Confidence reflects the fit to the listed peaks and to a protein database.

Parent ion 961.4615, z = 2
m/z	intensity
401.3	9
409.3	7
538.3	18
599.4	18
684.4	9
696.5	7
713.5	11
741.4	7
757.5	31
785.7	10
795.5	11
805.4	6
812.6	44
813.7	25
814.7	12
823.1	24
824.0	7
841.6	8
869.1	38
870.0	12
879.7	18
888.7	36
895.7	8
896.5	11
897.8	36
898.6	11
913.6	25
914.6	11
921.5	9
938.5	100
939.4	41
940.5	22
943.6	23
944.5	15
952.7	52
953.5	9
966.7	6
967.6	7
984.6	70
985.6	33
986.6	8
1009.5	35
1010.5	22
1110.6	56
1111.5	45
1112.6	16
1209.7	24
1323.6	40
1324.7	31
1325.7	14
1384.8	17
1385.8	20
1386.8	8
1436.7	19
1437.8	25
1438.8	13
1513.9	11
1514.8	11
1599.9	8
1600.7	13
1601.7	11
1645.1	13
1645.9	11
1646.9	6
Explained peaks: 409.3 is y3 +MMK | 538.3 is y4 +E | 841.6 is y7 +TSD | 938.5 is y8 +P | 1009.5 is y9 +A | 1110.6 is y10 +T | 1209.7 is y11 +V | 1323.6 is y12 +N | 1436.7 is y13 +L | 1599.9 is y14 +Y | 869.1 is y15++ +H | 897.8 is y16++ +G | 599.4 is b5 | 713.5 is b6 +N | 812.6 is b7 +V | 913.6 is b8 +T | 984.6 is b9 +A | 1384.8 is b13 | 1513.9 is b14 +E | 757.5 is b14++ | 823.1 is b15++ +M | 696.5 is b6-NH3 | 795.5 is b7-NH3 | 895.7 is b8-H2O | 896.5 is b8-NH3 | 966.7 is b9-H2O | 967.6 is b9-NH3 | 888.7 is b16++ or y16-H2O++ | 952.7 is precursor-H2O++ | 813.7 is b7 isotope | 914.6 is b8 isotope | 939.4 is y8 isotope | 985.6 is b9 isotope | 1010.5 is y9 isotope | 1111.5 is y10 isotope | 1324.7 is y12 isotope | 1514.8 is b14 isotope
Ranking:
  KGHYLNVTAPTSDEMMK 99%
Modified residues: none
Precursor error: +0.6 ppm
Cleavages seen: 13 of 16
Observed mass: 1920.908 Da

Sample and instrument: Organisms in this study: Bathymodiolus thermophilus and Bathymodiolus azoricus. Sample conditions: material: gill tissue. Proteolysis: trypsin. Low-resolution MS/MS; allow 0.5 m/z on fragment masses.